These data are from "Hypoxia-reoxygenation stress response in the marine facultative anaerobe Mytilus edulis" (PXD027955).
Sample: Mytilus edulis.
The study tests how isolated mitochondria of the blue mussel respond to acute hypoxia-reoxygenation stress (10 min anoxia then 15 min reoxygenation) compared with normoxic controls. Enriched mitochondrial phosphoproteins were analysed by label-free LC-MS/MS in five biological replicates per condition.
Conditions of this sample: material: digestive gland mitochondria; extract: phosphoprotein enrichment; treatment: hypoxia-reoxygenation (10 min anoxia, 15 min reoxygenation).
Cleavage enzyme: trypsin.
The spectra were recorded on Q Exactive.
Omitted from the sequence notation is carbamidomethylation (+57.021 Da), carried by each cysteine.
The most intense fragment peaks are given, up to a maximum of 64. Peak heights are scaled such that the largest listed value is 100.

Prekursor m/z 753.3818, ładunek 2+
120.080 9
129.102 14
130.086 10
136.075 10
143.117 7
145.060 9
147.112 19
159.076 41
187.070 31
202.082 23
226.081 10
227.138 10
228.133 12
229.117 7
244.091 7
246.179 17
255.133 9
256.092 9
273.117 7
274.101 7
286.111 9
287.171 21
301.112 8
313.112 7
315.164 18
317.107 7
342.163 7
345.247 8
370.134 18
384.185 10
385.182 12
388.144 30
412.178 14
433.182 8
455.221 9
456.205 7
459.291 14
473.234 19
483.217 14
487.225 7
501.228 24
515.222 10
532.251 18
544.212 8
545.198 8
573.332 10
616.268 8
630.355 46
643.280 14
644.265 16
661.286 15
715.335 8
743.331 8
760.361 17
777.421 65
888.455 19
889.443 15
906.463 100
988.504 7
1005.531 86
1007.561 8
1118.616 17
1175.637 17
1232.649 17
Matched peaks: 906.463 -> y8; 1005.531 -> y9; 777.421 -> y7; 630.355 -> y6; 159.076 -> a2; 187.070 -> b2; 388.144 -> b5; 501.228 -> b6; 202.082 -> int SGG; 473.234 -> a6; 147.112 -> y1; 888.455 -> y8-18; 370.134 -> b5-18; 315.164 -> int SGGL; 1175.637 -> y11; 1232.649 -> y12; 246.179 -> y2; 1118.616 -> y10; 889.443 -> y8-17; 129.102 -> y1-18; 483.217 -> b6-18; 459.291 -> y4; 385.182 -> int GNNV; 228.133 -> int GGL; 130.086 -> y1-17; 573.332 -> y5; 256.092 -> b3-18; 120.080 -> imm F; 286.111 -> int GNN; 145.060 -> int SG; 433.182 -> int FGNN; 345.247 -> y3; 313.112 -> b4-18; 229.117 -> int VE; 274.101 -> b3; 988.504 -> y9-17; 273.117 -> int ASGG
Rank 1: DASGGLVEFGNNVVK, probability 99%
Molecular formula: C65H104N18O23
Calculated monoisotopic mass: 1504.7522 Da
Precursor neutral mass: 1504.749 Da
Residues the ladder does not order: D1-A2